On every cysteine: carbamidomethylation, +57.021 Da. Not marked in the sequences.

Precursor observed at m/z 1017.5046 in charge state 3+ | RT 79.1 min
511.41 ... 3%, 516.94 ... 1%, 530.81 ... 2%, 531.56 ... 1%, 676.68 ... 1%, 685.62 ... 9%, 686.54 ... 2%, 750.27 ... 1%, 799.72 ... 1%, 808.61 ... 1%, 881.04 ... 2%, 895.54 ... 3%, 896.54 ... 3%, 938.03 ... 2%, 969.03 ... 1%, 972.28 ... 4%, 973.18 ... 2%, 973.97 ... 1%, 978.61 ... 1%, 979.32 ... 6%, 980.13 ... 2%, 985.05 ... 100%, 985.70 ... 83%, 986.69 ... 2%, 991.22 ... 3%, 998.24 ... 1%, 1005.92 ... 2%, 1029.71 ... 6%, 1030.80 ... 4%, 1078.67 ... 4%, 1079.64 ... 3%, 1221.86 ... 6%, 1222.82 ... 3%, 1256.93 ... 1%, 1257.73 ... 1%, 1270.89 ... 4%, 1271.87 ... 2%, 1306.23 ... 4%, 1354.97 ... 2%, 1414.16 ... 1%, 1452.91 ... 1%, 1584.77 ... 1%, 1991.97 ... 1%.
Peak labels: 511.41 y5 | 895.54 y9 | 685.62 b14 2+ | 1078.67 b20 2+ | 1270.89 b24 2+ | 972.28 b19-H3PO4 2+ | 1029.71 b20-H3PO4 2+ | 1221.86 b24-H3PO4 2+ | 985.05 p-H3PO4 3+
Shortlist:
#1 RGPARPSLPGAPPDEVYLS(+79.97)DSPAEPAPVK: 85%
#2 another sequence or form: 15%
Molecular formula: C132H209N36O45P | Matched intensity: 49% | Bond coverage: 3 of 28 | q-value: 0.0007 | Observed mass: 3049.492 Da | Order not fixed by the main ion series: R1-D14, E15-D20, S21-E24, P25-K29

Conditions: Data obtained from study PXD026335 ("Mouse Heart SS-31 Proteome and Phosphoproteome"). Species: Mus musculus. Conditions of this sample: material: heart; extract: phosphopeptide enrichment (Fe-IMAC); method: LTQ Orbitrap Velos, CID ion trap MS/MS. Digestion was done with trypsin. Tandem mass spectra were obtained by CID. Fragment m/z values are accurate only to about 0.5.